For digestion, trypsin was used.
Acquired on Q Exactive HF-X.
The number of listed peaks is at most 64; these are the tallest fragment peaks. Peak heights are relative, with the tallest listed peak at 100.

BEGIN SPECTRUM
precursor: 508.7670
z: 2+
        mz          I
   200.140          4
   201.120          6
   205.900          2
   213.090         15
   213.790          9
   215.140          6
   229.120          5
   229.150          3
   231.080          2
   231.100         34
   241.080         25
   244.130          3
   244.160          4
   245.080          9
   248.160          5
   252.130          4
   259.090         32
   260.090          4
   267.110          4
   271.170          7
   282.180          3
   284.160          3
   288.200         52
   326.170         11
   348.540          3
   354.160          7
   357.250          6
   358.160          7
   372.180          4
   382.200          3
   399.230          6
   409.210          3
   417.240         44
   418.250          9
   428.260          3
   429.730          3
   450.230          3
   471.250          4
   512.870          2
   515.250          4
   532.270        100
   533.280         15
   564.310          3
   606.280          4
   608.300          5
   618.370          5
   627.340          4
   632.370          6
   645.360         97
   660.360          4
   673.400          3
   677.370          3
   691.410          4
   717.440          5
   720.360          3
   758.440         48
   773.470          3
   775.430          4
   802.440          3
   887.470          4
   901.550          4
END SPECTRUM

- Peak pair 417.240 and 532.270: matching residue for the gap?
  A residue mass of 115.027, that of aspartate (D), matches the observed gap of 115.030.

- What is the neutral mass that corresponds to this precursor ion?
  1015.519 Da, i.e. (m/z − 1.00728) × 2.

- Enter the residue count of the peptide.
  8 amino acid residues.

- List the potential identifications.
    EEIIDELR (confidence 0.99)

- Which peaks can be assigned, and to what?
    231.100 a(2)
  241.080 b(2)-H2O
  259.090 b(2)
  271.170 y(2)-NH3
  288.200 y(2)
  354.160 b(3)-H2O
  358.160 int(IDE)
  372.180 b(3)
  399.230 y(3)-H2O
  417.240 y(3)
  515.250 y(4)-NH3
  532.270 y(4)
  627.340 y(5)-H2O
  645.360 y(5)
  758.440 y(6)
  887.470 y(7)

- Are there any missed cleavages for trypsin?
  Count: 0.

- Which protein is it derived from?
  NADH dehydrogenase [ubiquinone] flavoprotein 2, mitochondrial (Ndufv2, P19234), residues 201 to 208.

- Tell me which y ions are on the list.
  y2, y3, y4, y5, y6 and y7.

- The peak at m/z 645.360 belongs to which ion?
  Peak m/z 645.360 -> y(5): the last 5 residues (IDELR), charge 1+.